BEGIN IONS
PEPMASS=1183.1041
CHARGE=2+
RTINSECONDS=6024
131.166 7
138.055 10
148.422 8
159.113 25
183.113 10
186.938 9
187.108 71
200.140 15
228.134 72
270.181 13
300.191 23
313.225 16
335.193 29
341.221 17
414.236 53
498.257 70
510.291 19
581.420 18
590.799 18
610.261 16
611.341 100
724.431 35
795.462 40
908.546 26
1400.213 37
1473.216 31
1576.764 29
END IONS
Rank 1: SVINIDDVDDEELLAILYTSK (prob. 0.90)
Modifications: none | Formula: C104H169N23O39 | Matched intensity: 73% | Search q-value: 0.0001 | Species: Plasmodium falciparum
Peaks accounted for: a2 = 159.113, b2 = 187.108, internal-IN-CO = 200.140, internal-IN = 228.134, b3 = 300.191, y3 = 335.193, internal-INI = 341.221, b4 = 414.236, y4 = 498.257, b5-NH3 = 510.291, y5 = 611.341, y6 = 724.431, y7 = 795.462, y8 = 908.546

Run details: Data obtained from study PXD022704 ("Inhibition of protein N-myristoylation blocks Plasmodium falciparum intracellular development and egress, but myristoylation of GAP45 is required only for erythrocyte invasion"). The biological source of the sample is Plasmodium falciparum 3D7. Sample conditions: strain: 3D7; material: schizont-stage parasites (saponin-lysed infected erythrocytes); treatment: vehicle (DMSO); time: 11 hours labelling, 34 to 45 hours post-invasion; medium: RPMI 1640 with Albumax II; extract: YnMyr-labelled proteins, neutravidin enriched. Proteins were digested with trypsin. Recorded on Q Exactive.